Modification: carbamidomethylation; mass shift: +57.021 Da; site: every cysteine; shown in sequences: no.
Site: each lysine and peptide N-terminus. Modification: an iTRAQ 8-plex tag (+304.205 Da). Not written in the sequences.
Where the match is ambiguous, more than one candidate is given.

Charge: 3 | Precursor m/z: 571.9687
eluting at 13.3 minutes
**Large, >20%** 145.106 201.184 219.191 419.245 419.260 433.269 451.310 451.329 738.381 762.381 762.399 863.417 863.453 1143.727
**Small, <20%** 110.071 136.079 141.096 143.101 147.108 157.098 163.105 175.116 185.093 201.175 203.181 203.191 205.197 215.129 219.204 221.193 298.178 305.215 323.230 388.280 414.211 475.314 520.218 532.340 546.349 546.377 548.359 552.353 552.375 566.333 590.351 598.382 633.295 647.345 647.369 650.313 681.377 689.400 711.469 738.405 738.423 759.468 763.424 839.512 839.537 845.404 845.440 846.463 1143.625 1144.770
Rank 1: NLDDTIGDDK
Est. probability: 0.99
Chemical formula: C58[13C]14H120N18[15N]2O27
Calculated monoisotopic mass: 1712.9042 Da
Error: -11.6 ppm
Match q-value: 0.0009
Protein match: Polyadenylate-binding protein (Ahy_B10g103251, A0A444X3D0)
Residues: 319-328
Protein's organism: Arachis hypogaea
Ions assigned:
y1 +K	451.310
y3 +DD	681.377
y4 +G	738.405
b1 +N	419.260
b2 +L	532.340
b3 +D	647.369
b4 +D	762.399
b5 +T	863.453
b5-H2O	845.440
intact tag	305.215

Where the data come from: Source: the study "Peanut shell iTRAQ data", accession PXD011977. The sample analysed here came from Arachis hypogaea. Recorded for this sample: run type: fraction series; material: shell; extract: high-pH reversed-phase peptide fraction; itraq channels: mixed treatment conditions. The proteins were cleaved with trypsin. The instrument was TripleTOF 5600.